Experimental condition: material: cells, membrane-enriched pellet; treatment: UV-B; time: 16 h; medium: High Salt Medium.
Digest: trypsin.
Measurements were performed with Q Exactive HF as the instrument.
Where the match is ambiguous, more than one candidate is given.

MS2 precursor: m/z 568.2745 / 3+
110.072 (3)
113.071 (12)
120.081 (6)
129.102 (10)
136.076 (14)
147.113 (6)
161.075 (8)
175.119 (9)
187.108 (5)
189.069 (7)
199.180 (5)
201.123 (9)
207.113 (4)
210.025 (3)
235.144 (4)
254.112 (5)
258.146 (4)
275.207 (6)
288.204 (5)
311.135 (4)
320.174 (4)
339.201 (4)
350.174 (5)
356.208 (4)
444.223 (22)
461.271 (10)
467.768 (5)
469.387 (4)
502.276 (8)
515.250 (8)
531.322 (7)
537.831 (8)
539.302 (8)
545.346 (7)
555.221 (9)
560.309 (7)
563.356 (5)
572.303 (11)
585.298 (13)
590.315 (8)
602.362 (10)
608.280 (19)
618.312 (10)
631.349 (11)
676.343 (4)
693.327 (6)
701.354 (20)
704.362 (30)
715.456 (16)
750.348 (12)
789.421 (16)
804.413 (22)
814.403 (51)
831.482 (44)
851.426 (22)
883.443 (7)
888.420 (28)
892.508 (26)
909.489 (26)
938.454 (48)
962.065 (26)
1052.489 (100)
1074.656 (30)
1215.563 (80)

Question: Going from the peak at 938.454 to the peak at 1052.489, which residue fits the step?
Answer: The interval measures 114.035 and matches asparagine (N), residue mass 114.043.

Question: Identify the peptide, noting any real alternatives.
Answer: GMLSVYNSFNEADKK
Probability: 99%

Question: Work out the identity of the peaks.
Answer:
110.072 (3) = ?
113.071 (12) = ?
120.081 (6) = F immonium
129.102 (10) = y1-H2O
136.076 (14) = Y immonium
147.113 (6) = y1
161.075 (8) = a2
175.119 (9) = ?
187.108 (5) = y3-NH3++
189.069 (7) = b2
199.180 (5) = ?
201.123 (9) = internal LS
207.113 (4) = ?
210.025 (3) = ?
235.144 (4) = ?
254.112 (5) = ?
258.146 (4) = ?
275.207 (6) = y2
288.204 (5) = ?
311.135 (4) = ?
320.174 (4) = ?
339.201 (4) = ?
350.174 (5) = ?
356.208 (4) = ?
444.223 (22) = ?
461.271 (10) = y4
467.768 (5) = ?
469.387 (4) = ?
502.276 (8) = ?
515.250 (8) = ?
531.322 (7) = ?
537.831 (8) = ?
539.302 (8) = ?
545.346 (7) = ?
555.221 (9) = ?
560.309 (7) = ?
563.356 (5) = ?
572.303 (11) = y5-H2O
585.298 (13) = ?
590.315 (8) = y5
602.362 (10) = ?
608.280 (19) = y10++
618.312 (10) = ?
631.349 (11) = ?
676.343 (4) = ?
693.327 (6) = ?
701.354 (20) = ?
704.362 (30) = y6
715.456 (16) = ?
750.348 (12) = ?
789.421 (16) = ?
804.413 (22) = ?
814.403 (51) = y14-H2O++
831.482 (44) = ?
851.426 (22) = y7
883.443 (7) = ?
888.420 (28) = ?
892.508 (26) = ?
909.489 (26) = ?
938.454 (48) = y8
962.065 (26) = ?
1052.489 (100) = y9
1074.656 (30) = ?
1215.563 (80) = y10

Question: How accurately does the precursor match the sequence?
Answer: Expected m/z 568.2750; deviation -0.9 ppm.

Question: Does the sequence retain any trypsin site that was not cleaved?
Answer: The peptide has 1, after K14.

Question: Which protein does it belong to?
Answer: Acetohydroxy-acid reductoisomerase (CHLRE_10g434750v5, A8IAT4), residues 324 to 338.